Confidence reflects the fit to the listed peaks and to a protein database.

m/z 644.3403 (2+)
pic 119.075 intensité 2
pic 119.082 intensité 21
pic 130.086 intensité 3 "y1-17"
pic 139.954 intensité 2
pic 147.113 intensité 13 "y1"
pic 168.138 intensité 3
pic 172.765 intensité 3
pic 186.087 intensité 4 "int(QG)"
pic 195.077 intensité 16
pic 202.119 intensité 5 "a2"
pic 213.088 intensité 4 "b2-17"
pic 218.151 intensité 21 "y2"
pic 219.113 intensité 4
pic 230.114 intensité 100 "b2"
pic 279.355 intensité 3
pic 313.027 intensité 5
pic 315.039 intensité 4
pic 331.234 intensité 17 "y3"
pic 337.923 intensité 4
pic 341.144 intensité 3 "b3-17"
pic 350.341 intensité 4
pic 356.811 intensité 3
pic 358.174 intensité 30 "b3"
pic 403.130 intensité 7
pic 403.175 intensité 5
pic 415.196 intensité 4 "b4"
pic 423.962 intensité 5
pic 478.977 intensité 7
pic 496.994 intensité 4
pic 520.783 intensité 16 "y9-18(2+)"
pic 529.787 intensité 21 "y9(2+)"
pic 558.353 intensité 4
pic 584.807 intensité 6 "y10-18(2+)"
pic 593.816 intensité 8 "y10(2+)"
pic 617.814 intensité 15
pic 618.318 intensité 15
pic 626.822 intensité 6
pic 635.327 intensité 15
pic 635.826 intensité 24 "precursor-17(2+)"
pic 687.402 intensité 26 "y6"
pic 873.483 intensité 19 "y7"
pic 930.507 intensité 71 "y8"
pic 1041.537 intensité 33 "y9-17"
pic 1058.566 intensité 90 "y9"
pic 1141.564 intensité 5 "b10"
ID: TQQGWEQVLAK
Confidence: high
PTMs: none
Calculated mass: 1286.6619 Da
Mass error: +3.2 ppm
Cleavages seen: 8 of 10
From protein: Sec1 family domain-containing protein 2 (SCFD2, Q8WU76)
Location: 10-20
Protein's organism: Homo sapiens

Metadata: The sample is from Homo sapiens. Tandem mass spectra were obtained by HCD.